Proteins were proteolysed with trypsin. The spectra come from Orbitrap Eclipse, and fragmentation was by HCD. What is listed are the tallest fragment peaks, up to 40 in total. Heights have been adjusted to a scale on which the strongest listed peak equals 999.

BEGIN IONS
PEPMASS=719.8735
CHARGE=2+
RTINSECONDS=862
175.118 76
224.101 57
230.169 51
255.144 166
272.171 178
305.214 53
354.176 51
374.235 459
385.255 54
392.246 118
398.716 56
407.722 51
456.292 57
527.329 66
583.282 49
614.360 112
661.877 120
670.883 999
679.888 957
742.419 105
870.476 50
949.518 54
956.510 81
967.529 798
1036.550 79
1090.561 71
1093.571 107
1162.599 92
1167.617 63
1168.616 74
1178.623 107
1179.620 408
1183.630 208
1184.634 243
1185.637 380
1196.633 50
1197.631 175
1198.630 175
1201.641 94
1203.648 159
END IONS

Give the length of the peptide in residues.
10 residues.

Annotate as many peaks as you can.
y1 at 175.118; y2 at 272.171; y3 at 385.255; y4 at 456.292; y5 at 527.329; y6 at 614.360; y7 at 742.419; y8 at 870.476; y9 at 967.529; y2-NH3 at 255.144; y9-H2O at 949.518; b7-H3PO4 at 956.510; prec-H3PO4^2 at 670.883; int. PQQ at 354.176; int. PQQSAA at 583.282; tag ion at 305.214

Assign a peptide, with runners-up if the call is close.
1) [TMTpro]-S[Phospho]PQQSAALPR, 99%

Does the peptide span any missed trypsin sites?
Count: 0.